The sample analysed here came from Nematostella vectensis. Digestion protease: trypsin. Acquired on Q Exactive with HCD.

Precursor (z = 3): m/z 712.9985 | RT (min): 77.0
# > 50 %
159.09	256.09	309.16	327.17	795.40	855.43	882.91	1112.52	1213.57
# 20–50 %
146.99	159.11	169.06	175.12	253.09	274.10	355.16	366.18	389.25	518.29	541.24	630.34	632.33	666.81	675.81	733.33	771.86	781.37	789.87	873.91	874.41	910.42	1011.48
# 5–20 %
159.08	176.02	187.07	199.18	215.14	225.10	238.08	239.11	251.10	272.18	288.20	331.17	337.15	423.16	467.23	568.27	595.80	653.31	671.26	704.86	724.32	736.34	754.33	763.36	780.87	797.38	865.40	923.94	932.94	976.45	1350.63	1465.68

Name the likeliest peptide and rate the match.
1. EGSVWIDHTTTDYNETIR [very high]

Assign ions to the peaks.
- a2, 159.08
- Imm-W, 159.09
- b2-H2O, 169.06
- y1, 175.12
- b2, 187.07
- internal TI, 215.14
- internal DH-CO, 225.10
- internal HT, 239.11
- internal DH, 253.09
- b3-H2O, 256.09
- b3, 274.10
- y2, 288.20
- b4-H2O, 355.16
- internal IDH, 366.18
- y3, 389.25
- internal IDHT, 467.23
- y4, 518.29
- b5-H2O, 541.24
- y5, 632.33
- y11-H2O²⁺, 666.81
- y11²⁺, 675.81
- y12-H2O²⁺, 724.32
- y12²⁺, 733.33
- y13-H2O²⁺, 780.87
- y13-NH3²⁺, 781.37
- y13²⁺, 789.87
- y6, 795.40
- y14-H2O²⁺, 873.91
- y14-NH3²⁺, 874.41
- y14²⁺, 882.91
- y7, 910.42
- y15-NH3²⁺, 923.94
- y8, 1011.48
- y9, 1112.52
- y10, 1213.57
- y11, 1350.63

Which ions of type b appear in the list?
b2 and b3.

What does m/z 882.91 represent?
The m/z 882.91 peak is y14²⁺, meaning the last 14 residues (WIDHTTTDYNETIR), charge 2+.